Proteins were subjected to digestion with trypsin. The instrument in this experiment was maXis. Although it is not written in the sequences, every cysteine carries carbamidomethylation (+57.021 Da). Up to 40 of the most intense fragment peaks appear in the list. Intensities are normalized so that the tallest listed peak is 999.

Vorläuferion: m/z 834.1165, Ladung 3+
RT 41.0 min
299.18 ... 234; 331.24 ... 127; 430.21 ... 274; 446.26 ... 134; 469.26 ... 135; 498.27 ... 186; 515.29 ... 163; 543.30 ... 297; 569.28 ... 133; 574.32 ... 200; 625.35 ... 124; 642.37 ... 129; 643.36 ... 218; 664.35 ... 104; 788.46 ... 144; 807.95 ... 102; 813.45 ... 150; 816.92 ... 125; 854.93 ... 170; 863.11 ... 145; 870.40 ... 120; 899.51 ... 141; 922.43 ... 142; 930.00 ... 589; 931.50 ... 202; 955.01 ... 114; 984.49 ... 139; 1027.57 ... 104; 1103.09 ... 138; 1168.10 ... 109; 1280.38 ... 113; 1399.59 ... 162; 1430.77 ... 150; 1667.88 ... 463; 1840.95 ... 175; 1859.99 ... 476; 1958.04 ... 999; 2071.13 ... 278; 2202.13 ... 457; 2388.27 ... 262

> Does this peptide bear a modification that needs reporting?
None to report.

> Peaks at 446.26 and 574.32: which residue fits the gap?
They sit 128.06 apart, and that matches glutamine (Q) (residue mass 128.06).

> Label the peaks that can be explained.
b3 (299.18), y3 (331.24), b4 (430.21), y4 (446.26), b5 (543.30), y5 (574.32), b6 (642.37), b12 2+ (664.35), y7 (788.46), y15 2+ (807.95), y17 2+ (930.00), b18-H2O 2+ (955.01), y19-NH3 2+ (1027.57), y13 (1430.77), y17-H2O (1840.95), y18 (1958.04), y19 (2071.13), y20 (2202.13)

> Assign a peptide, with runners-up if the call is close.
LGQMLVEDIAKEGSQLTLQDLAK (prob. 0.99)